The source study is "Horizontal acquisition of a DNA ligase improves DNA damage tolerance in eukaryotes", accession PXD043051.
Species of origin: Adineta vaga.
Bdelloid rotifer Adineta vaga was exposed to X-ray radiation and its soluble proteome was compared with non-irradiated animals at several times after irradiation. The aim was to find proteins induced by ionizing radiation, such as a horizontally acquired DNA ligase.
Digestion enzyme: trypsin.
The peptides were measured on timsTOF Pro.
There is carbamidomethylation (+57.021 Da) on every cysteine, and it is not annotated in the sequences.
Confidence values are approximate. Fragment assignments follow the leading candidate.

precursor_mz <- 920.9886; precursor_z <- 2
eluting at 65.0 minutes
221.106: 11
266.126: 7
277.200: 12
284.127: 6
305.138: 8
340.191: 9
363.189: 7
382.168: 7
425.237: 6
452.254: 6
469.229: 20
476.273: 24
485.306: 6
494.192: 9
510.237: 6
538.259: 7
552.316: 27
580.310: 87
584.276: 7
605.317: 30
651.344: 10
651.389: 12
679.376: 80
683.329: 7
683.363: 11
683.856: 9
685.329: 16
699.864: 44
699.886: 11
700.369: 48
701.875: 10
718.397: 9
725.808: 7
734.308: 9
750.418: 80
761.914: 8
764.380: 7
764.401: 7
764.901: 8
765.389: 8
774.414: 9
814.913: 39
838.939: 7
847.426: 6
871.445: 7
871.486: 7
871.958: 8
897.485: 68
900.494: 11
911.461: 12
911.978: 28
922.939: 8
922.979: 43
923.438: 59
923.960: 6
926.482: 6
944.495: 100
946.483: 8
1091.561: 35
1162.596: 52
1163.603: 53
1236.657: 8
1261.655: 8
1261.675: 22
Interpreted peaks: 363.19 [y3+] | 425.24 [b4-H2O+] | 469.23 [internal-PELE] | 476.27 [y4+] | 552.32 [a5+] | 580.31 [b5+] | 605.32 [y5+] | 679.38 [b6+] | 683.36 [b12++] | 699.86 [y12++] | 700.37 [y12++ 13C] | 718.40 [y6+] | 750.42 [b7+] | 764.38 [y13++] | 774.41 [b14-H2O++] | 814.91 [y14++] | 838.94 [b15-H2O++] | 847.43 [y7+] | 871.45 [y15++] | 897.49 [b8+] | 911.98 [p-H2O++] | 926.48 [y8-H2O+] | 944.50 [y8+] | 1091.56 [y9+] | 1162.60 [y10+] | 1163.60 [y10+ 13C] | 1236.66 [b11+] | 1261.68 [y11+]
Peptide: VLTEHVAFPELEISEK (confidence 0.99)
PTMs: none; Elemental formula: C84H133N19O27; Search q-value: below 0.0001; Observed mass: 1839.963 Da; Order taken from the database: S14-K16